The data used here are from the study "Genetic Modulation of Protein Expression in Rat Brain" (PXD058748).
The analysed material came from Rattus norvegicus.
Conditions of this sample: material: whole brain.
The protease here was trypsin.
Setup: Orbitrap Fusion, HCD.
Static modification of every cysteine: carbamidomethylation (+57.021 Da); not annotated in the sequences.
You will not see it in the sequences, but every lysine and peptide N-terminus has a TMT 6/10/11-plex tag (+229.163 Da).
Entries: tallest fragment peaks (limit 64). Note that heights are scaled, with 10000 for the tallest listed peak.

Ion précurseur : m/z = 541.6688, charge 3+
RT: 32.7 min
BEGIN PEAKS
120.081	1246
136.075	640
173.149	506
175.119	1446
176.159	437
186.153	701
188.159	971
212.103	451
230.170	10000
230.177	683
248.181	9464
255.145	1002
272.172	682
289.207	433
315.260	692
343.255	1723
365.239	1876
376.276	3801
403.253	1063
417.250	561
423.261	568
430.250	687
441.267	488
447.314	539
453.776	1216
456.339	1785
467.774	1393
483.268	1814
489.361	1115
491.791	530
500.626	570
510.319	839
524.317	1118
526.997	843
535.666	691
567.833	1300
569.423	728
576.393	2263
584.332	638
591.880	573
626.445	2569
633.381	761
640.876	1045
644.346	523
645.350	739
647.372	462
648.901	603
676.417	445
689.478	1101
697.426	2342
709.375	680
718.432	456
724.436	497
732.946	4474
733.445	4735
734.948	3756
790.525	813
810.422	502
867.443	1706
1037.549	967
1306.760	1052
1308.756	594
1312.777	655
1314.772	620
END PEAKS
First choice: ILLGLGTSRPNPR (99%)
Modifications: only the fixed ones | Molecular formula: C69[13C]4H128N21[15N]O19 | Theoretical neutral mass: 1621.9831 Da | Precursor mass error: +0.9 ppm | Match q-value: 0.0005 | Species: Rattus norvegicus | Order taken from the database: L5-R9, P10-N11
Assigned peaks: 175.119 -> y1 | 230.170 -> cleaved tag | 255.145 -> y2-NH3 | 272.172 -> y2 | 315.260 -> a1 | 343.255 -> b1 | 456.339 -> b2 | 483.268 -> y4 | 535.666 -> prec-H2O³⁺ | 569.423 -> b3 | 584.332 -> y11²⁺ | 626.445 -> b4 | 640.876 -> y12²⁺ | 676.417 -> b11²⁺ | 709.375 -> y6-NH3 | 810.422 -> y7-NH3 | 867.443 -> y8-NH3 | 1037.549 -> y10-NH3